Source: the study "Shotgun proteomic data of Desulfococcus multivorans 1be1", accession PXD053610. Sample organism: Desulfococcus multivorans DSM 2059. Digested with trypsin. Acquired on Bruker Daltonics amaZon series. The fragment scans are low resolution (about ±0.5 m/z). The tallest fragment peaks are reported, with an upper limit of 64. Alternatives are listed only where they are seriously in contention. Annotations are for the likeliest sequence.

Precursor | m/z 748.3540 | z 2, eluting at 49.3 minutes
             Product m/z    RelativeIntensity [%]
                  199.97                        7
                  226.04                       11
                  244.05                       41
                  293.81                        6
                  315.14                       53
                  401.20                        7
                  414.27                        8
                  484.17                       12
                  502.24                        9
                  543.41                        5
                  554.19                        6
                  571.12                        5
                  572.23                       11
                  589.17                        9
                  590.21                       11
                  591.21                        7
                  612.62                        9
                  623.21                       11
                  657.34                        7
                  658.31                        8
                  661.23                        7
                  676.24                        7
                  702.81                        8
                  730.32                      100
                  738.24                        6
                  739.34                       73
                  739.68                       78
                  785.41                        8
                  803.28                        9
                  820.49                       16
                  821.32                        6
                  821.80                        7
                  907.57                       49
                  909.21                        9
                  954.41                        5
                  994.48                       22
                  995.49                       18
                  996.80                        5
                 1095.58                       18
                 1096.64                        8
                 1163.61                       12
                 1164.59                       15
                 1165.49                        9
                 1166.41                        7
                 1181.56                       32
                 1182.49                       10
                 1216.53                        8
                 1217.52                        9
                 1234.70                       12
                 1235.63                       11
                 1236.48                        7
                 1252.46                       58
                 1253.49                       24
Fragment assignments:
315.14	y3 +APK
414.27	y4 +V
543.41	y5 +E
657.34	y6 +N
820.49	y7 +Y
907.57	y8 +S
994.48	y9 +S
1095.58	y10 +T
401.20	b4
502.24	b5 +T
589.17	b6 +S
676.24	b7 +S
1181.56	b11
1252.46	b12 +A
226.04	y2-H2O
803.28	y7-NH3
484.17	b5-H2O
571.12	b6-H2O
658.31	b7-H2O
1163.61	b11-H2O
1164.59	b11-NH3
1234.70	b12-H2O
244.05	y2 or a3
739.68	parent-H2O^2
1096.64	y10 isotope
1165.49	b11-NH3 isotope
1182.49	b11 isotope
1235.63	b12-H2O isotope
1253.49	b12 isotope
Interpretation: VGDETSSYNEVAPK
Est. probability: 0.99
Runners-up: -
Modified residues: none
Elemental formula: C63H98N16O26
Calculated monoisotopic mass: 1494.6838 Da
Precursor mass error: +6.4 ppm
Bonds covered: 9 of 13
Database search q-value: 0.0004